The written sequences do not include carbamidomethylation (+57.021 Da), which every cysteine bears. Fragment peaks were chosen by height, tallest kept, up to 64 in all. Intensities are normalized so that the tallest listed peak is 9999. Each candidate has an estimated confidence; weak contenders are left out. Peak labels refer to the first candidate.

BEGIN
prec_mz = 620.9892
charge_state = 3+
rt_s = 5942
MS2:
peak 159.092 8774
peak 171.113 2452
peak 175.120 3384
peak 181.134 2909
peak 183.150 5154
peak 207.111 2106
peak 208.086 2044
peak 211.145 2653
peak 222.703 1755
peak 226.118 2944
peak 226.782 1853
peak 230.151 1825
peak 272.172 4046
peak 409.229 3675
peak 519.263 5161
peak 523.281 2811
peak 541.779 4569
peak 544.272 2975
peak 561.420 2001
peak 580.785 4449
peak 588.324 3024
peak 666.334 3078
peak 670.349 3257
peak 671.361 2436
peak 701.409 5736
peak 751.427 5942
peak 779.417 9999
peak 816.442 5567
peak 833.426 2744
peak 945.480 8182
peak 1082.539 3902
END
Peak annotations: 159.092 imm(W), 175.120 y1, 519.263 b4, 541.779 y8++, 580.785 b9++, 588.324 y4, 666.334 b5, 701.409 y5, 751.427 a6, 779.417 b6, 816.442 y6, 945.480 y7, 1082.539 y8
Peptide call: RFNTFIHEDIWNIR - 99%
Elemental formula: C86H125N25O22 | Calculated monoisotopic mass: 1859.9431 Da | Share of listed intensity explained: 59% | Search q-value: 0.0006 | From protein: Ribonuclease 4 (RNASE4, P34096) | Order taken from the database: R1-T4, W11-I13

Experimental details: Sample origin: Homo sapiens. Protease: trypsin. Peptides were fragmented with HCD and the spectra were recorded on Orbitrap Exploris 480.